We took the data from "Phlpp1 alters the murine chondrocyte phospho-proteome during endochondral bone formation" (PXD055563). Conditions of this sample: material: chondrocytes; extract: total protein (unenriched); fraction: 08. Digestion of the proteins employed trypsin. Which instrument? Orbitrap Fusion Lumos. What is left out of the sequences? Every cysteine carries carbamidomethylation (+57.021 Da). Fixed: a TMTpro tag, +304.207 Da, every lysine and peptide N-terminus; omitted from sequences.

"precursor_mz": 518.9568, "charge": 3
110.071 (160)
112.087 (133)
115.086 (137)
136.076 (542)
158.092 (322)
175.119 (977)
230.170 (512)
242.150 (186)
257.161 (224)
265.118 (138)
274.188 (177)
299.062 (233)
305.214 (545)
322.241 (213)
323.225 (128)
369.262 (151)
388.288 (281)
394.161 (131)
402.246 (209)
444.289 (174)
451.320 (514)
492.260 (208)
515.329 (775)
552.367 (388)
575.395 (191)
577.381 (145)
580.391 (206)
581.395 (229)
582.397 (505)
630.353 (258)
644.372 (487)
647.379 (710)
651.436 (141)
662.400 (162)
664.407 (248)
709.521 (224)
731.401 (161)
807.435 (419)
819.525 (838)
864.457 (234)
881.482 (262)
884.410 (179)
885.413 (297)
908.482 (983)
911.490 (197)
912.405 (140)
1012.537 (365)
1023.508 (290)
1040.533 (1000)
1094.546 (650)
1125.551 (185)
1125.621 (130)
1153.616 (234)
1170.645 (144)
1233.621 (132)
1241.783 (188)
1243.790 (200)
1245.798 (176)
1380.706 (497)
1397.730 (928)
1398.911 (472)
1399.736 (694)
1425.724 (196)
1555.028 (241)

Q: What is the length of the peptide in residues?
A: 10 residues long.

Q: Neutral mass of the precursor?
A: 1553.849 Da, calculated as (m/z − 1.00728) × 3.

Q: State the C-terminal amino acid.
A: Arginine, R.

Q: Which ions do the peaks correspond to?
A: y1 +R 175.119 | y2 +V 274.188 | y3 +Q 402.246 | y4 +L 515.329 | y5 +E 644.372 | y6 +Y 807.435 | y7 +T 908.482 | y8 +D 1023.508 | y9 +A 1094.546 | b3 +RAD 647.379 | b5 +TY 911.490 | b6 +E 1040.533 | b7 +L 1153.616 | y1-NH3 158.092 | y2-NH3 257.161 | b3-NH3 630.353 | b4-NH3 731.401 | a6 1012.537 | a7 1125.621 | int LQ 242.150 | int TY 265.118 | int TYE 394.161 | imm R-NH3 112.087 | imm Y 136.076 | intact tag 305.214

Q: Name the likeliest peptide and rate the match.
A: RADTYELQVR
ID confidence: 99%
Next best: none in contention

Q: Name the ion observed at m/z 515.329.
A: The signal at m/z 515.329 is annotated y4: the last 4 residues (LQVR), charge 1+.

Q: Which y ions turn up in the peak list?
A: y1, y2, y3, y4, y5, y6, y7, y8 and y9.

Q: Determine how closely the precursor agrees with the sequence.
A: Theoretical m/z = 518.9568, thus error = 0.0 ppm.

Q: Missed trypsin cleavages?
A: Cleavage was missed after R1, for a total of 1.